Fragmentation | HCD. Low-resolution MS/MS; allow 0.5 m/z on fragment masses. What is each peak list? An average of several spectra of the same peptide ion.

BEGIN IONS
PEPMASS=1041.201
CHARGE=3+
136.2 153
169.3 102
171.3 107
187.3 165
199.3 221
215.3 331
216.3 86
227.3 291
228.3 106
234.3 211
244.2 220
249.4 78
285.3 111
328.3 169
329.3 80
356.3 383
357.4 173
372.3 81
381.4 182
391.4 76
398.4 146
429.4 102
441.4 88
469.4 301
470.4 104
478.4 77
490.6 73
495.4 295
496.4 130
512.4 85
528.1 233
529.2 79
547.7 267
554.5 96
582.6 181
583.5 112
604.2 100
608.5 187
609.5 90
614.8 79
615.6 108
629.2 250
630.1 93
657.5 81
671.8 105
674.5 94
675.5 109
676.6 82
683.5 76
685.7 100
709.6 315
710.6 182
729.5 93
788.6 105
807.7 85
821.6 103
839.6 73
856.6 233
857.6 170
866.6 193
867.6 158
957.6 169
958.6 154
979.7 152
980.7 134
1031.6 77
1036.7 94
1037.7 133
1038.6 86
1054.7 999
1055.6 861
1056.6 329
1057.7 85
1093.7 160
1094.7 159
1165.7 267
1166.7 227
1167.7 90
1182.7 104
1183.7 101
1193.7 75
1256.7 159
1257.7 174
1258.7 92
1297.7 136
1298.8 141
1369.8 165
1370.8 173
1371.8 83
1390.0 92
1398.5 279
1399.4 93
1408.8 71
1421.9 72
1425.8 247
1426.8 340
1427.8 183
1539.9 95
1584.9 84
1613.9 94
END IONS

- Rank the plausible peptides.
  1. VDLPEELIFHINYLGADQPTFTLNFSK 0.99

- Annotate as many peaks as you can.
  immonium Y 136.2 | a2 187.3 | b2 215.3 | y2 234.3 | b3 328.3 | y3 381.4 | y4-NH3 478.4 | y4 495.4 | y4 M+1 496.4 | y9²⁺ 528.1 | b5 554.5 | y5 608.5 | y5 M+1 609.5 | b6 683.5 | y6 709.6 | y6 M+1 710.6 | y7-NH3 839.6 | y7 856.6 | y8 957.6 | y9-H2O 1036.7 | y9-NH3 1037.7 | y9-NH3 M+1 1038.6 | y9 1054.7 | y10 1182.7 | b10 1193.7 | b22²⁺ 1257.7 | y11 1297.7 | y13-NH3 1408.8 | y13 1425.8

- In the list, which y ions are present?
  y2, y3, y4, y5, y6, y7, y8, y9, y10, y11 and y13.

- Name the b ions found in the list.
  b2, b3, b5, b6, b10 and b22.